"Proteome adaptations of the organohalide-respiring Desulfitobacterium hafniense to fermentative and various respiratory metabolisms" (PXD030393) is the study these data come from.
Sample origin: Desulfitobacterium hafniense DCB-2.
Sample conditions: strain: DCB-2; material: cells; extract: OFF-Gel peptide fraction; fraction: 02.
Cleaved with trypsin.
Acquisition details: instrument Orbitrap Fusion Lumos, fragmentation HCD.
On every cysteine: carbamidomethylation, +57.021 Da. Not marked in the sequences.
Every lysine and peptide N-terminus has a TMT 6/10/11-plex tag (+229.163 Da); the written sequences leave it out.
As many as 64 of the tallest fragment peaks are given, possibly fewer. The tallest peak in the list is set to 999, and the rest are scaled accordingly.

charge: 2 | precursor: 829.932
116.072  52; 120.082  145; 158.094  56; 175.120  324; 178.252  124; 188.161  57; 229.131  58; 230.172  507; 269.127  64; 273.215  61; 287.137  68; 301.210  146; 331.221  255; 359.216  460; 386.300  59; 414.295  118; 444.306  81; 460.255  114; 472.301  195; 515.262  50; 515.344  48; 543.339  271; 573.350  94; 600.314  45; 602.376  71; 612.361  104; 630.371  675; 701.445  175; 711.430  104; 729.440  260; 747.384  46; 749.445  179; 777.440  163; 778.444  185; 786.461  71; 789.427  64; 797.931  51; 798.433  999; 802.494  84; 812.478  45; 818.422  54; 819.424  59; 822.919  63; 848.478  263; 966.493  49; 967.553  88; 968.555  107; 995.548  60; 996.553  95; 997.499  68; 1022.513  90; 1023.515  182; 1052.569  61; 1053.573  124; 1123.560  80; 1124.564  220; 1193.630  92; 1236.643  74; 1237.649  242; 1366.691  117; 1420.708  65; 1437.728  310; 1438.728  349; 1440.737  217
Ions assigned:
120.082	Imm-F
158.094	y1-NH3
175.120	y1
230.172	whole tag
287.137	y2-NH3
331.221	a1
359.216	b1
444.306	a2
460.255	y4
472.301	b2
573.350	b3
600.314	y6-CH4SO
602.376	a4
612.361	b4-H2O
630.371	b4
747.384	y7-CH4SO
749.445	a5
777.440	b5
797.931	parent-CH4SO(2+)
818.422	y8-CH4SO
848.478	b6
967.553	a7
968.555	a7 M+1
995.548	b7
1022.513	y10-CH4SO
1052.569	b8
1123.560	y11-CH4SO
1236.643	y12-CH4SO
ID: ELTGFAFGM[Oxidation]GVER - 99%
PTMs: oxidation on M9
Intensity explained: 46%
Source protein: Phenylalanine--tRNA ligase alpha subunit (pheS, B8G0L8)
Residues: 303-315
Species: Desulfitobacterium hafniense